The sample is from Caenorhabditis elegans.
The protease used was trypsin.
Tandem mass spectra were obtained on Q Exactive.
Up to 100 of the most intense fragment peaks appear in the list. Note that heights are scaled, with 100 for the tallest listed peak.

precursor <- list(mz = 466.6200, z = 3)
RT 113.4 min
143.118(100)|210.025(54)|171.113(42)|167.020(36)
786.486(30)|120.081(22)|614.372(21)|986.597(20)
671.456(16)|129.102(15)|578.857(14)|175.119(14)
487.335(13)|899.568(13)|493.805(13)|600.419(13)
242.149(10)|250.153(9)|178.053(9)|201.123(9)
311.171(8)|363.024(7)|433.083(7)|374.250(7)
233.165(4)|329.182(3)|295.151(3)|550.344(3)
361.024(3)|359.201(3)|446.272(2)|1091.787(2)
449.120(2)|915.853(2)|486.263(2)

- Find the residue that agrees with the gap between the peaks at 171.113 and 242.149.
  Measured gap 71.036 versus residue mass 71.037: a match to alanine (A).

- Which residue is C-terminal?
  Arginine [R].

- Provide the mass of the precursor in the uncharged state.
  M = (m/z − 1.00728) × 3 = 1396.838 Da.

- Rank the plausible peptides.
  AVAGLSLDAILAKR
How sure: 99%
Competing matches: n/a

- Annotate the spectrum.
  a2 at 143.118; b2 at 171.113; y1 at 175.119; LS internal at 201.123; b3 at 242.149; AGLS internal at 329.182; y3 at 374.250; y4 at 487.335; y9 2+ at 493.805; y10 2+ at 550.344; y11 2+ at 578.857; y5 at 600.419; y12 2+ at 614.372; y6 at 671.456; y7 at 786.486; y8 at 899.568; y9 at 986.597

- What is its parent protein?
  Large ribosomal subunit protein eL24 (rpl-24, O01868), residues 84 to 97.

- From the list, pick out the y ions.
  y1, y3, y4, y5, y6, y7, y8, y9, y10, y11 and y12.

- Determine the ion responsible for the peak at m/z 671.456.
  Identity of m/z 671.456: y6 - the last 6 residues (AILAKR), charge 1+.

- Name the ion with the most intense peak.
  Peak m/z 143.118 -> a2: the first 2 residues (AV), charge 1+, minus CO.